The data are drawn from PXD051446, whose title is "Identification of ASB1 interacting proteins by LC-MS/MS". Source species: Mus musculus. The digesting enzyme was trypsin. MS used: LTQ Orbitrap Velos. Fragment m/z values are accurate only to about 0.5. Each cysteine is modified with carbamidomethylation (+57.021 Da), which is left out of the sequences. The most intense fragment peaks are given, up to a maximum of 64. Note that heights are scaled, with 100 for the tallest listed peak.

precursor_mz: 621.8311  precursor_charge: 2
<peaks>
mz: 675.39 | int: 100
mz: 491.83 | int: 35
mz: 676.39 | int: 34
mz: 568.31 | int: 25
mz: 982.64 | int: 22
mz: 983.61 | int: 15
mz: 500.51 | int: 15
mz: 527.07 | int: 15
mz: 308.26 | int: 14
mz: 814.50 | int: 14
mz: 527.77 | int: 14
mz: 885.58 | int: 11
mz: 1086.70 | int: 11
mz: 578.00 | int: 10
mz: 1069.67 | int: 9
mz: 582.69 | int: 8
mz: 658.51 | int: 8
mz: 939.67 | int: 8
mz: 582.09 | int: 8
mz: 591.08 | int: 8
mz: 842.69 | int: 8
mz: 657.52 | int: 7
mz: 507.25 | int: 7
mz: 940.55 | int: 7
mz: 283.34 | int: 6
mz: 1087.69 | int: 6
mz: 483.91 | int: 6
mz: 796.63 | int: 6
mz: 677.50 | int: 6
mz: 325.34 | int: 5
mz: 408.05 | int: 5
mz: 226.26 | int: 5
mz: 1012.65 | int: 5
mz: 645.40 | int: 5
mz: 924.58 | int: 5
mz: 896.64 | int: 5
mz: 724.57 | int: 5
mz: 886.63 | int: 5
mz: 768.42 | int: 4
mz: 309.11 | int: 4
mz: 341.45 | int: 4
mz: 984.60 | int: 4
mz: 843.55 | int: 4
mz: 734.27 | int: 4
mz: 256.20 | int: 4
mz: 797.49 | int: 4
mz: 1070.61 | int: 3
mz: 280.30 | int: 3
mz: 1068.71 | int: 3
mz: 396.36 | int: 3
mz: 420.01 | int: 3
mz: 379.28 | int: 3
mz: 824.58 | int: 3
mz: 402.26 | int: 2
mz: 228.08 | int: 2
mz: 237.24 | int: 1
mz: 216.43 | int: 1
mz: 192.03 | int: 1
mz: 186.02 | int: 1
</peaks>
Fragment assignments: 226.26 (b3-H2O); 402.26 (y4-H2O); 500.51 (y10^2); 507.25 (y5); 527.07 (y11-H2O^2); 568.31 (b6); 675.39 (y7); 676.39 (y7 iso1); 814.50 (y8-NH3); 885.58 (y9-NH3); 886.63 (y9-NH3 iso1); 924.58 (b10); 982.64 (y10-NH3); 983.61 (y10-NH3 iso1); 1068.71 (b12)
Candidates:
  ATAPARPASTSGR - 0.99
Error: +0.0 ppm | Matched intensity: 51% | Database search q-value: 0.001 | Protein match: ATP-dependent RNA helicase TDRD9 (Tdrd9, Q14BI7) | Location: 62-74 | Measured neutral mass: 1241.648 Da